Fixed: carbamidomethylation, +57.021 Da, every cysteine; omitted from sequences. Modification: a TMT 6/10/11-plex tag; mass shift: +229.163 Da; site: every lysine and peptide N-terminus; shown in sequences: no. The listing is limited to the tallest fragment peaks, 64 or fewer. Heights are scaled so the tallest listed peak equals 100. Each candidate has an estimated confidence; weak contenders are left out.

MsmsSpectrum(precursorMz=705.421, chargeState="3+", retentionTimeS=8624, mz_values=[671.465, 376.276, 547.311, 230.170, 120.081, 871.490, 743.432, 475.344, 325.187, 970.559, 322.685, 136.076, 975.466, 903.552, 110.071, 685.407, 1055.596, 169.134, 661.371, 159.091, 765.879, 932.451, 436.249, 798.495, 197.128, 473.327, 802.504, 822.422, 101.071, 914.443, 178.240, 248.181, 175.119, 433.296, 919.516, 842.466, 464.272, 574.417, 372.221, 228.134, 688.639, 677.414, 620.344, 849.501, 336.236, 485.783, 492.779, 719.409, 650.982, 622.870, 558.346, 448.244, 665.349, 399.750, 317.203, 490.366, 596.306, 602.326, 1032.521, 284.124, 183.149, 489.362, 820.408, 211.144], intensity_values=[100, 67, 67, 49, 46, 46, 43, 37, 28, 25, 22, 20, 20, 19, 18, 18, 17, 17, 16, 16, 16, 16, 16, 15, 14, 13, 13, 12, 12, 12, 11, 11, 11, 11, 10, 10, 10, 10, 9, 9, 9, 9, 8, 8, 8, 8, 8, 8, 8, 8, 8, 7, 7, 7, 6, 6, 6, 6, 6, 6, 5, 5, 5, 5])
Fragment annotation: 101.07 = immonium Q, 169.13 = int. VP-CO, 197.13 = int. VP, 228.13 = int. VQ, 230.17 = intact tag, 317.20 = b1+, 325.19 = int. PVQ, 336.24 = y4++, 376.28 = y1+, 448.24 = b2+, 475.34 = y2+, 547.31 = b3+, 574.42 = y3+, 671.47 = y4+, 677.41 = y10-H2O++, 743.43 = b5+, 802.50 = y5+, 871.49 = b6+, 903.55 = y6+, 970.56 = b7+
Possible sequences:
* SMVPVQVQLTMPVVK 0.99
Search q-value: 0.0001
Protein match: RCC1-like domain-containing protein (RCC1, A0ABI7ZWZ1)
Residues: 199-213
Protein's organism: Felis catus
Neutral mass: 2113.241 Da

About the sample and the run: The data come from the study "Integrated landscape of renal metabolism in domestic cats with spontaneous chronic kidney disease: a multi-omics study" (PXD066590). Taxonomy: Felis catus. Experimental condition: material: kidney medulla. Peptides were generated by digestion with trypsin. The spectra were recorded on Orbitrap Fusion Lumos.